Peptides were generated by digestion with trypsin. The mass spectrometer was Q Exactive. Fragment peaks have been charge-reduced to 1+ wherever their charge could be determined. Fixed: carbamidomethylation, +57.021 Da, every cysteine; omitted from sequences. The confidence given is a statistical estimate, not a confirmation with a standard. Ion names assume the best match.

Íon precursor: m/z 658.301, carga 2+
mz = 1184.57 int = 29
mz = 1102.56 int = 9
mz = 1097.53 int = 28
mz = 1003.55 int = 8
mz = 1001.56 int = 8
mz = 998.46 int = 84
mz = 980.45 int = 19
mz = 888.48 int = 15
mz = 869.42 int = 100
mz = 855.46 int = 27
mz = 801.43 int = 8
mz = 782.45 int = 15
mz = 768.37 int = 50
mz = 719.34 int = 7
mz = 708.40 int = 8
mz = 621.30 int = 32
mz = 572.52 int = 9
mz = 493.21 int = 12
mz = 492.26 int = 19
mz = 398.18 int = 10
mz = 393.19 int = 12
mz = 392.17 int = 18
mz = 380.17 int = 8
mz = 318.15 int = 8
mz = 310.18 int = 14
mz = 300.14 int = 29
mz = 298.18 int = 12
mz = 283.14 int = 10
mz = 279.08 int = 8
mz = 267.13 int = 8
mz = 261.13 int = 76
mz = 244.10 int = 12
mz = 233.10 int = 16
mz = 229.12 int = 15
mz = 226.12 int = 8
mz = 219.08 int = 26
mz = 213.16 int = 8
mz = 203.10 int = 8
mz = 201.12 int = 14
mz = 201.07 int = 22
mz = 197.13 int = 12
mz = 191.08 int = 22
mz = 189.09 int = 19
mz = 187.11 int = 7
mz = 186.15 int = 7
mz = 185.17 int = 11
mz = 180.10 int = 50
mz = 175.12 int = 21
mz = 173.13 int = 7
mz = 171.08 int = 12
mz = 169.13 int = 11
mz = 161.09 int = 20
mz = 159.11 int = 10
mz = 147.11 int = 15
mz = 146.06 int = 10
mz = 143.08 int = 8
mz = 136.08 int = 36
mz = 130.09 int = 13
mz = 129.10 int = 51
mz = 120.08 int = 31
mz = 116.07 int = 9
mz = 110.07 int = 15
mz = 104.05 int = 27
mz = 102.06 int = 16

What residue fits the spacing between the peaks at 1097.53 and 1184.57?
Between the peaks lies a gap of 87.04, matching serine (S), for which the residue mass is 87.03.

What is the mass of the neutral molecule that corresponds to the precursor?
It comes to 1314.587 Da, via (m/z − 1.00728) × 2.

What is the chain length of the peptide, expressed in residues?
The peptide is 11 residues long.

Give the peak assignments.
imm(E) (102.06); imm(M) (104.05); imm(F) (120.08); int SV-28 (159.11); y1 (175.12); int SV (187.11); a2 (191.08); b2-18 (201.07); int VE-28 (201.12); b2 (219.08); int VE (229.12); b3-18 (300.14); b3 (318.15); y3 (393.19); y4 (492.26); y5 (621.30); y6 (768.37); y7 (869.42); y8-18 (980.45); y8 (998.46); y9 (1097.53); y10 (1184.57)

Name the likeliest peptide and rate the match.
MSVETFEVMSR
Confidence: 0.90
Other candidates: n/a

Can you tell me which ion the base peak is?
For m/z 869.42, the assignment is y7: the last 7 residues (TFEVMSR), charge 1+.

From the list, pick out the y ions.
y1, y3, y4, y5, y6, y7, y8, y9 and y10.